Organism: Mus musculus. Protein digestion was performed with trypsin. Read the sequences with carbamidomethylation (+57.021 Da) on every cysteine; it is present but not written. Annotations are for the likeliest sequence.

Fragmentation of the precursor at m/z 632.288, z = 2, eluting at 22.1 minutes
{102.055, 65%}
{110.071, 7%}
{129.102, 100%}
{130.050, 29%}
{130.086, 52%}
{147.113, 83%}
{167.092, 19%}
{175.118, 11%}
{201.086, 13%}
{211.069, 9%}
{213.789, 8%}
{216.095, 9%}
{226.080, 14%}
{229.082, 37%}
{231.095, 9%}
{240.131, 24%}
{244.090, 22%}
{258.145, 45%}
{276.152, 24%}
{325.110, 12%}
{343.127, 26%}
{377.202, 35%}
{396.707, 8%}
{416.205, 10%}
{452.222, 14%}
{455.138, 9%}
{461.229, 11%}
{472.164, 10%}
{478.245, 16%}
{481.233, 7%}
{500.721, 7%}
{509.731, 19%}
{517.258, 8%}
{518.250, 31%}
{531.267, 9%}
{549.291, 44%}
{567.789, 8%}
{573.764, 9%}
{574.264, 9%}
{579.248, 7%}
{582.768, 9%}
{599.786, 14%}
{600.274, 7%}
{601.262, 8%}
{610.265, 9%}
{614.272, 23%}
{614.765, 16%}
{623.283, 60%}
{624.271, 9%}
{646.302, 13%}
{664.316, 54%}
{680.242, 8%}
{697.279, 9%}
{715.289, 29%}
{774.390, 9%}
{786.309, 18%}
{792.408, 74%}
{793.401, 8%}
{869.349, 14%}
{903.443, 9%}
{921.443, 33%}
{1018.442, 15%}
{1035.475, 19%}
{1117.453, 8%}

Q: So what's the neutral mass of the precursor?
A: 1262.561 Da = 2 × (m/z − 1.00728).

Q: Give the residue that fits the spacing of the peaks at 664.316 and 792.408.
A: It works out to 128.092, which fits lysine (K) (residue mass 128.095).

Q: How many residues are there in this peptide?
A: 11 amino acid residues.

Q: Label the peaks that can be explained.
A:
m/z 147.113: y1
m/z 276.152: y2
m/z 377.202: y3
m/z 478.245: y4
m/z 549.291: y5
m/z 664.316: y6
m/z 792.408: y7
m/z 396.707: y7^2
m/z 921.443: y8
m/z 461.229: y8^2
m/z 1035.475: y9
m/z 518.250: y9^2
m/z 582.768: y10^2
m/z 229.082: b2
m/z 343.127: b3
m/z 472.164: b4
m/z 600.274: b5
m/z 715.289: b6
m/z 1117.453: b10
m/z 129.102: y1-H2O
m/z 130.086: y1-NH3
m/z 258.145: y2-H2O
m/z 531.267: y5-H2O
m/z 646.302: y6-H2O
m/z 774.390: y7-H2O
m/z 903.443: y8-H2O
m/z 452.222: y8-H2O^2
m/z 509.731: y9-NH3^2
m/z 573.764: y10-H2O^2
m/z 574.264: y10-NH3^2
m/z 211.069: b2-H2O
m/z 325.110: b3-H2O
m/z 455.138: b4-NH3
m/z 697.279: b6-H2O
m/z 869.349: b8-H2O
m/z 201.086: a2
m/z 623.283: precursor-H2O^2
m/z 216.095: internal EN-CO
m/z 226.080: internal EN-H2O
m/z 231.095: internal TE
m/z 244.090: internal EN
m/z 102.055: E immonium

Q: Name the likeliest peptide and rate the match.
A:
  (+27.99)-AENEKDATTEK (confidence 90%)

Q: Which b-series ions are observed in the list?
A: b2, b3, b4, b5, b6 and b10.

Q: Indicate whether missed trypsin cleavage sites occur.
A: 1: after K5.